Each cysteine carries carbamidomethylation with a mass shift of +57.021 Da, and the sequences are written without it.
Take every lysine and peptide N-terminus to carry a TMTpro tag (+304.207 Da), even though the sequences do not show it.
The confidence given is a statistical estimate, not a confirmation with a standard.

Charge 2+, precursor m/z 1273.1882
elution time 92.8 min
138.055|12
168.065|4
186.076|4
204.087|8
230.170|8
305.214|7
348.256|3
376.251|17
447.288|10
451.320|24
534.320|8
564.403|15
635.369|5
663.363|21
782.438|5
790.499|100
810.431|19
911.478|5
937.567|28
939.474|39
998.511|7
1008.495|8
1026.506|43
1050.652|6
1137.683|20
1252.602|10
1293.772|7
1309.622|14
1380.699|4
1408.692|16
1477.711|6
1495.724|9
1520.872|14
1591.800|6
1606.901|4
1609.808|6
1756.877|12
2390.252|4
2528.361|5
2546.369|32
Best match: AASEFESPEGVSLFPELK, probability 99%
Modifications: only the fixed ones; Elemental formula: C104[13C]14H183N21[15N]4O36; Theoretical neutral mass: 2544.3609 Da; Mass error: +0.4 ppm; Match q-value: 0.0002; Organism: Rattus norvegicus
Identified fragments:
- 451.320: y1+
- 564.403: y2+
- 790.499: y4+
- 937.567: y5+
- 1050.652: y6+
- 1137.683: y7+
- 1293.772: y9+
- 1606.901: y12+
- 376.251: b1+
- 447.288: b2+
- 534.320: b3+
- 663.363: b4+
- 810.431: b5+
- 939.474: b6+
- 1026.506: b7+
- 1252.602: b9+
- 1309.622: b10+
- 1408.692: b11+
- 1495.724: b12+
- 1008.495: b7-H2O+
- 1477.711: b12-H2O+
- 348.256: a1+
- 635.369: a4+
- 782.438: a5+
- 911.478: a6+
- 998.511: a7+
- 1380.699: a11+
- 305.214: whole tag

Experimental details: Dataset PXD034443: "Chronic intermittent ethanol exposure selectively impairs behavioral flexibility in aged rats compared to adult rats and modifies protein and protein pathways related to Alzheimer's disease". The sample material stems from Rattus norvegicus. The sample: material: hippocampus; time: young adult (8 weeks old at start); tmt mix: ethanol gavage and water gavage rats; fraction: 23. Proteins were proteolysed with trypsin. Mass spectrometer: Q Exactive HF.